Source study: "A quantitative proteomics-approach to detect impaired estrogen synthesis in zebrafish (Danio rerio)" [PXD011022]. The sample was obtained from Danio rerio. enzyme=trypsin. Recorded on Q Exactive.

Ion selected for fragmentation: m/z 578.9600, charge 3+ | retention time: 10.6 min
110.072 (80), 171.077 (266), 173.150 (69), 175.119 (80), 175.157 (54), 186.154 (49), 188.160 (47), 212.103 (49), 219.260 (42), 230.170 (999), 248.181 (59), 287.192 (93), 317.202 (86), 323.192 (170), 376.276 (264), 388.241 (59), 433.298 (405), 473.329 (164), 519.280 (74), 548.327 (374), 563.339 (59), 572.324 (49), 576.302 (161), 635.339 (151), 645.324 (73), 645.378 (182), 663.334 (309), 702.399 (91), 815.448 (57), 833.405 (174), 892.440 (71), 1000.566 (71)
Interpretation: [TMT6plex]-GMTGSP[Oxidation]GSP[Oxidation]GPDGK[TMT6plex]
Posterior probability: 75%
Precursor neutral mass: 1733.858 Da
Peaks accounted for: internal P[Oxidation]G 171.077, intact tag 230.170, b1 287.192, y4(2+) 323.192, y1 376.276, y2 433.298, b3 519.280, y3 548.327, b4 576.302, a5 635.339, b5-H2O 645.324, y4 645.378, b5 663.334, y5 702.399, y6 815.448, b7 833.405